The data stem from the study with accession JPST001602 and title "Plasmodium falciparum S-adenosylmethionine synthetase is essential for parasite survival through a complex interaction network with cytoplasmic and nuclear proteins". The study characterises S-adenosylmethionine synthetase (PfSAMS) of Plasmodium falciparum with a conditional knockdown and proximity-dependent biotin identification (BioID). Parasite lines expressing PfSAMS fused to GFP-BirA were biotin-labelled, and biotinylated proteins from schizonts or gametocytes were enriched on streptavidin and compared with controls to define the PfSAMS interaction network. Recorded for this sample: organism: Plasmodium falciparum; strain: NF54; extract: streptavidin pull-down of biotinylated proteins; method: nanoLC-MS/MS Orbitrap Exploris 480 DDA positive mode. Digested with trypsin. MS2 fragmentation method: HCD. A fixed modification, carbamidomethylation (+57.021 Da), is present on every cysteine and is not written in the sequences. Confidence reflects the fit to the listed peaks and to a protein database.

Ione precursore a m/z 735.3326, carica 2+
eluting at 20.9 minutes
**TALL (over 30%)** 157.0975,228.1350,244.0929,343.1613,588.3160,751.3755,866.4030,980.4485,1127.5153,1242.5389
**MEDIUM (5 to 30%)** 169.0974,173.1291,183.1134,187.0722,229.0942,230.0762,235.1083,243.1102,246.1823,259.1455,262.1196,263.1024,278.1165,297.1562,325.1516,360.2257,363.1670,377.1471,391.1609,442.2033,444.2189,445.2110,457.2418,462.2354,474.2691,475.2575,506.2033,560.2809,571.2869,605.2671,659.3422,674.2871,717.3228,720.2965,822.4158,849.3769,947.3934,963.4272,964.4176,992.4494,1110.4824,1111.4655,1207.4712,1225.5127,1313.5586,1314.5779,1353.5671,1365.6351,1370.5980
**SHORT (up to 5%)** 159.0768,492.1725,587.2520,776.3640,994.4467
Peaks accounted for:
246.1823	y2 +VK
360.2257	y3 +N
474.2691	y4 +N
588.3160	y5 +N
751.3755	y6 +Y
866.4030	y7 +D
980.4485	y8 +N
1127.5153	y9 +F
1242.5389	y10 +D
1370.5980	y12 +GA
157.0975	b2 +VG
228.1350	b3 +A
343.1613	b4 +D
457.2418	y4-NH3
571.2869	y5-NH3
849.3769	y7-NH3
963.4272	y8-NH3
1110.4824	y9-NH3
1225.5127	y10-NH3
1353.5671	y12-NH3
325.1516	b4-H2O
587.2520	b6-NH3
1207.4712	b11-NH3
159.0768	int(AD-CO)
187.0722	int(AD)
229.0942	int(NN)
230.0762	int(ND)
235.1083	int(DF-CO)
244.0929	int(GAD)
262.1196	int(FN)
263.1024	int(DF)
278.1165	int(YN)
377.1471	int(DFN)
391.1609	int(GADF)
442.2033	int(NNNV)
492.1725	int(DFND)
506.2033	int(YNNN)
First choice: VGADFNDYNNNVK
Confidence: fairly confident
Modifications: none
Molecular formula: C63H92N18O23
Error: -5.2 ppm
Backbone bonds with an ion: 11 of 12
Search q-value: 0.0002